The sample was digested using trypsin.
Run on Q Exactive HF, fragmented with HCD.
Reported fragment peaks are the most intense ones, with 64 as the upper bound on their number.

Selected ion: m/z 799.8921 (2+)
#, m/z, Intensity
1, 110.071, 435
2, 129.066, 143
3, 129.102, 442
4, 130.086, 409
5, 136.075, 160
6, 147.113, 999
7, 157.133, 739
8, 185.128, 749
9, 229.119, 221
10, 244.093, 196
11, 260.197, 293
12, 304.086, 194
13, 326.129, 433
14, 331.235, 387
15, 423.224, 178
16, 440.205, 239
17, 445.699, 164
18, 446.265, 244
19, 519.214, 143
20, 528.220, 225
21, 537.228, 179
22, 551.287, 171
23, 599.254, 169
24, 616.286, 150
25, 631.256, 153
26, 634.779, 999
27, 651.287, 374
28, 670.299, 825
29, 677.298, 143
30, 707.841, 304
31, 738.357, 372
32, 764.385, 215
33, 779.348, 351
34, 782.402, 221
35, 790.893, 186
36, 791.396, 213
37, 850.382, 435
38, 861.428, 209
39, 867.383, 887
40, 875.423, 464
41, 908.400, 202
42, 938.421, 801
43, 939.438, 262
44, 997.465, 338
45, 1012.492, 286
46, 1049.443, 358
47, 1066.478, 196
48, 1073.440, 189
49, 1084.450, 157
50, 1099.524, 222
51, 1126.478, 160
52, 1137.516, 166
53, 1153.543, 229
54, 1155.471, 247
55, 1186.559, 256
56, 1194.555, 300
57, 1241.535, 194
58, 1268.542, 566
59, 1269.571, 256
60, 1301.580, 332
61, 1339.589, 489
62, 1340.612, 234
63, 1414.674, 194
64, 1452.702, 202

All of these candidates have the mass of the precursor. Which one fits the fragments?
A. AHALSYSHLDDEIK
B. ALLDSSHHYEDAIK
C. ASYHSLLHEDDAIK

Answer: B, ALLDSSHHYEDAIK. Totals of matched b and y ions: 6 for A, 22 for B and 11 for C.

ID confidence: secure
Labelled peaks: 110.071 immonium H, 129.102 y1-H2O+, 130.086 y1-NH3+, 136.075 immonium Y, 147.113 y1+, 157.133 a2+, 185.128 b2+, 229.119 internal-LD, 260.197 y2+, 331.235 y3+, 446.265 y4+, 634.779 b11++, 651.287 y11++, 670.299 b12++, 707.841 y12++, 738.357 y6+, 764.385 y13++, 790.893 p-H2O++, 791.396 p-NH3++, 861.428 b8+, 875.423 y7+, 1012.492 y8+, 1099.524 y9+, 1153.543 b10+, 1186.559 y10+, 1268.542 b11+, 1301.580 y11+, 1339.589 b12+, 1414.674 y12+, 1452.702 b13+